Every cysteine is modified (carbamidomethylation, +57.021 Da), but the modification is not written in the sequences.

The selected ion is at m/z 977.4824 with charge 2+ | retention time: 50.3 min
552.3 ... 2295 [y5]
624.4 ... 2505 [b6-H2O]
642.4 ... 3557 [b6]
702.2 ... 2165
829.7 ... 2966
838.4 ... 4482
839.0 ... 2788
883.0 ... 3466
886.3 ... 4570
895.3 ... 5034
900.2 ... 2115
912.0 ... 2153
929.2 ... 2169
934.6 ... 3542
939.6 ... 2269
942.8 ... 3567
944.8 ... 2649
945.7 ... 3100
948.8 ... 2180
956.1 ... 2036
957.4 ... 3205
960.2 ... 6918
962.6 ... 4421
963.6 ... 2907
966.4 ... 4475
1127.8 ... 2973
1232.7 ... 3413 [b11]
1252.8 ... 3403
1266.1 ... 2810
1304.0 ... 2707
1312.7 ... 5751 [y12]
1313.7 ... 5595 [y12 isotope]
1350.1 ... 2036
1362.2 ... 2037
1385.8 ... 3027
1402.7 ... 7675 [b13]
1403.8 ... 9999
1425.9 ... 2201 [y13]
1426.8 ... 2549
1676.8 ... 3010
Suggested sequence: GTIQELGQNQYAVSGEIF, 90%
Mass error: +1.2 ppm
Matched intensity: 23%
Cleavages seen: 4 of 17
Protein's organism: Homo sapiens
Peptide ends: one end was not made by the enzyme
Residues whose order the peaks leave open: G1-E5, G7-Y11, A12-V13, S14-F18

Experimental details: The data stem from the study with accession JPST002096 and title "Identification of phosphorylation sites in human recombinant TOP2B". Source organism: Homo sapiens. In vitro kinase assay, SDS-PAGE, TOP2B band excised; in-gel reduction (TCEP), alkylation (iodoacetamide), trypsin digestion; nano C18 LC, 60 min gradient; LTQ-Orbitrap Velos Pro, positive mode, top-10 data-dependent CID; Mascot phosphosite search. Digest: trypsin. The fragments were produced by CID. Fragment m/z values are accurate only to about 0.5.